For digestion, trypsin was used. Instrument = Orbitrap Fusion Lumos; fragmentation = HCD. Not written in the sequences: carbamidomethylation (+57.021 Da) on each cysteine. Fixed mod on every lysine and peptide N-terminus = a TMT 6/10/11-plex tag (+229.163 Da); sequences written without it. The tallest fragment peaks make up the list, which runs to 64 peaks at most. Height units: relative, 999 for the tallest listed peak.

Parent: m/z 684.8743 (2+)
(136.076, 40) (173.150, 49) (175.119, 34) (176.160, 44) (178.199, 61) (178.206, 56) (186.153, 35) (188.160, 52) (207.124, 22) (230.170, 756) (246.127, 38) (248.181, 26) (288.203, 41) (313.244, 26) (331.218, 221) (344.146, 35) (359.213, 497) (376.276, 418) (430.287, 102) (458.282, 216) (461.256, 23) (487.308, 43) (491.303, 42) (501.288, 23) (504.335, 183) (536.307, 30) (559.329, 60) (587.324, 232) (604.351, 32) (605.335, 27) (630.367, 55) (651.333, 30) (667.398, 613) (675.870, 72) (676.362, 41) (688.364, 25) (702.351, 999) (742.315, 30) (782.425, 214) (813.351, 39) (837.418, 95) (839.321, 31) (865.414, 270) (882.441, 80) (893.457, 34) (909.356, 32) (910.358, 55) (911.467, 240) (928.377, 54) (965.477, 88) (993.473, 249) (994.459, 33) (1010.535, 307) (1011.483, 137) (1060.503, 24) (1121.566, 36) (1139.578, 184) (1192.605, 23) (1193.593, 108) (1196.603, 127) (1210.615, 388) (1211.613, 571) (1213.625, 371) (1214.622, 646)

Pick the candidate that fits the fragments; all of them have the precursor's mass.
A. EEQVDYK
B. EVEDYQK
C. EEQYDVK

Option B: EVEDYQK. Ion types: b and y; matched: 4 for A, 12 for B and 4 for C.

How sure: 99%
Labelled peaks: 376.28 [y1+], 504.34 [y2+], 667.40 [y3+], 782.43 [y4+], 911.47 [y5+], 1010.54 [y6+], 359.21 [b1+], 458.28 [b2+], 587.32 [b3+], 702.35 [b4+], 865.41 [b5+], 993.47 [b6+], 487.31 [y2-NH3+], 893.46 [y5-H2O+], 331.22 [a1+], 430.29 [a2+], 559.33 [a3+], 837.42 [a5+], 965.48 [a6+], 675.87 [precursor-H2O++], 676.36 [precursor-NH3++], 344.15 [int. VED], 136.08 [Imm-Y], 230.17 [intact tag]